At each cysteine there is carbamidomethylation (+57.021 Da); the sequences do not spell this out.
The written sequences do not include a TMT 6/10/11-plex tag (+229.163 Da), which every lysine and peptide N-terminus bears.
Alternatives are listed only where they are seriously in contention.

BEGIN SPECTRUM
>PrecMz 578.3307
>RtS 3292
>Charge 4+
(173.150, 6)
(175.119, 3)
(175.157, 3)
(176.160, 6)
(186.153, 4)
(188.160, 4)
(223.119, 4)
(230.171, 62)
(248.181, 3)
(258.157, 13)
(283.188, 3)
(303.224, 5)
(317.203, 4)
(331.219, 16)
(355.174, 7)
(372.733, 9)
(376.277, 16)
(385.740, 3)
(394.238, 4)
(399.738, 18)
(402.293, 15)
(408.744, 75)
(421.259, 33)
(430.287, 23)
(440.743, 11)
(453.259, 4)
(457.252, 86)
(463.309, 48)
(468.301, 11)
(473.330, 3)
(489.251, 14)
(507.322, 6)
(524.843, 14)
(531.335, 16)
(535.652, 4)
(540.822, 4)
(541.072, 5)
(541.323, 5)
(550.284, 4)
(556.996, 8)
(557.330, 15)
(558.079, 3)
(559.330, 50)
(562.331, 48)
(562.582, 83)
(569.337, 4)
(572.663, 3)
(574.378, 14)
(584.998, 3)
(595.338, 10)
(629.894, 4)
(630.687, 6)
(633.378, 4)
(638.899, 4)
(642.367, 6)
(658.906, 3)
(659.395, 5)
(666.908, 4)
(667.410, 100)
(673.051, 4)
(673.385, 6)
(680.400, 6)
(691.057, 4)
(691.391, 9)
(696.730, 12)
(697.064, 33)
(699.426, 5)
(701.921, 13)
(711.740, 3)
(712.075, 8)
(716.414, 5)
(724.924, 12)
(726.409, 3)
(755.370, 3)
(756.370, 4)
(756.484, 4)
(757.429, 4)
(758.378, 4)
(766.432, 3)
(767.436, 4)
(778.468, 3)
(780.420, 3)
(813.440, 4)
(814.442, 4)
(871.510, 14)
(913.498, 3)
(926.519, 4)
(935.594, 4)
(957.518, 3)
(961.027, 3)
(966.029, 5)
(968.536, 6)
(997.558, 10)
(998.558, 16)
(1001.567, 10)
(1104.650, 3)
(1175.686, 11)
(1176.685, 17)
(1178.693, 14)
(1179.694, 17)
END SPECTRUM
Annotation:
230.171  tag ion
303.224  a1
331.219  b1
376.277  y1
402.293  a2
430.287  b2
463.309  y2
468.301  y4++
489.251  b6++
524.843  y5++
531.335  a3
535.652  y10+++
541.323  b3-H2O
559.330  b3
562.331  precursor-CH4SO++++
562.582  precursor-CH4SO++++ isotope
574.378  y6++
629.894  y7-H2O++
638.899  y7++
642.367  b4-CH4SO
667.410  y8++
716.414  y9-NH3++
724.924  y9++
913.498  b6-CH4SO
935.594  y4
Possible peptides:
#1 TVEM[+15.9949]RDGEVIKDSK	almost certain, 99%
Elemental formula: C90[13C]12H175N22[15N]3O32S
Theoretical neutral mass: 2309.2869 Da
Bond coverage: 12 of 13
Species: Mus musculus
Order not fixed by the main ion series: K11-D12

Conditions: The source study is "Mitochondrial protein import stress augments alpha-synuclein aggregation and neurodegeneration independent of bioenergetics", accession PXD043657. The sample was taken from Mus musculus. Recorded for this sample: material: spinal cord, Triton X-100 insoluble fraction; extract: 0.5% Triton X-100 insoluble fraction. Proteins were proteolysed with trypsin. Measurements were performed with Orbitrap Fusion Lumos as the instrument.